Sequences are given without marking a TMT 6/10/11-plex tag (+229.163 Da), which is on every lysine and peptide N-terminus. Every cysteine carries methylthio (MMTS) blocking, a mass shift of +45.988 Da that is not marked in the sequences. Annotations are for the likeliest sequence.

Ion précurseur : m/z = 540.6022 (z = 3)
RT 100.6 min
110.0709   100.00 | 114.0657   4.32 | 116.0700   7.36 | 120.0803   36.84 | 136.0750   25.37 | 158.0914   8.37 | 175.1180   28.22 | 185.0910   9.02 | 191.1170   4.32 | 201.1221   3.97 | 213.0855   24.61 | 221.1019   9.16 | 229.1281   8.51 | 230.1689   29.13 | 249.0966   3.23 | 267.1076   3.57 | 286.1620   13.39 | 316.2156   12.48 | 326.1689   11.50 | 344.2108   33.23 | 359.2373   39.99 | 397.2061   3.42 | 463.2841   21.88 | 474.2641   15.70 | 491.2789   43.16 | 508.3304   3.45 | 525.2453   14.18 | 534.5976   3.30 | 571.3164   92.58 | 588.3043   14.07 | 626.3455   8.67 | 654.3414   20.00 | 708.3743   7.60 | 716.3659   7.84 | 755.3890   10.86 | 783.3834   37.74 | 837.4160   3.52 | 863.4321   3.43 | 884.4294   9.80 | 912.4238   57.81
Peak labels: 110.0709 = Imm-H, 571.3164 = y5, 912.4238 = b5, 491.2789 = b2, 359.2373 = y3, 783.3834 = b4, 120.0803 = Imm-F, 344.2108 = b1, 230.1689 = tag ion, 175.1180 = y1, 136.0750 = Imm-Y, 213.0855 = int PD, 463.2841 = a2, 654.3414 = b3, 474.2641 = y4, 525.2453 = b6^2, 286.1620 = y5^2, 316.2156 = a1, 326.1689 = int PDL, 755.3890 = a4, 884.4294 = a5, 185.0910 = int PD-CO, 626.3455 = a3, 229.1281 = y2-NH3, 158.0914 = y1-NH3, 708.3743 = y6, 267.1076 = int EH, 837.4160 = y7, 397.2061 = int PDLA, 534.5976 = precursor-H2O^3, 249.0966 = int EH-H2O
Match: NFYQ[+0.9840]EHPDLAR - 0.99
Mass error: -5.9 ppm | Bond coverage: 9 of 10 | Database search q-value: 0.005 | Order not fixed by the main ion series: L9-A10

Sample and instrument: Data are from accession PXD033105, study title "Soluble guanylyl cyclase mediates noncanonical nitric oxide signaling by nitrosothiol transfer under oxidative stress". Organisms in this study: Mus musculus and Rattus norvegicus. The study asks how soluble guanylyl cyclase (GC1) alpha subunit transfers nitrosothiols to other proteins (transnitrosation) under oxidative stress, including to oxidized thioredoxin 1 and RhoA. Cysteine S-nitrosation targets were identified by TMT-labelled quantitative proteomics with biotin-switch enrichment of modified peptides. Protein digestion was performed with trypsin. Instrument = Q Exactive HF.